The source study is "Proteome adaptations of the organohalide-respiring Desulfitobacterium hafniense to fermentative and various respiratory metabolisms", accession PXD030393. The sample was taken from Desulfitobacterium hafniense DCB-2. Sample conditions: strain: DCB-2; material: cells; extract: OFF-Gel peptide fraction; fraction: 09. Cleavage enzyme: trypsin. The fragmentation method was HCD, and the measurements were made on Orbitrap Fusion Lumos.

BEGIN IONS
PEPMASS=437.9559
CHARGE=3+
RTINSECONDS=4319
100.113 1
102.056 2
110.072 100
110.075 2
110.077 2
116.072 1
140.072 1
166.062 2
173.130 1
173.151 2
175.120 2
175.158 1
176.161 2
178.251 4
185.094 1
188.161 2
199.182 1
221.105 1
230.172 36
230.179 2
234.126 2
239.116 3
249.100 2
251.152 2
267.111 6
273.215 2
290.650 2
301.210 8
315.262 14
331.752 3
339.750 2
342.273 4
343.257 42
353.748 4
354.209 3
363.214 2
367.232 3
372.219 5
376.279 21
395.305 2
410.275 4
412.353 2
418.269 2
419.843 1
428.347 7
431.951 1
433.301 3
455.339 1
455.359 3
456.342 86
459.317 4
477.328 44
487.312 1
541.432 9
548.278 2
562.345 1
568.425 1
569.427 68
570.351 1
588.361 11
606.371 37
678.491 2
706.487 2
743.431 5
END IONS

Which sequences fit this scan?
[TMT6plex]-ILLHETK[TMT6plex]
Confidence: 0.99
Alternatives: nothing close

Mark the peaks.
immonium E (102.06) | immonium H (110.07) | tag ion (230.17) | internal-HE-CO (239.12) | internal-HE-H2O (249.10) | internal-LH (251.15) | internal-HE (267.11) | a1+ (315.26) | b1+ (343.26) | b4++ (353.75) | y4-H2O++ (363.21) | y4++ (372.22) | y1+ (376.28) | b5++ (418.27) | a2+ (428.35) | p-H2O+++ (431.95) | b2+ (456.34) | y2-H2O+ (459.32) | y2+ (477.33) | a3+ (541.43) | b3+ (569.43) | y3-H2O+ (588.36) | y3+ (606.37) | a4+ (678.49) | b4+ (706.49) | y4+ (743.43)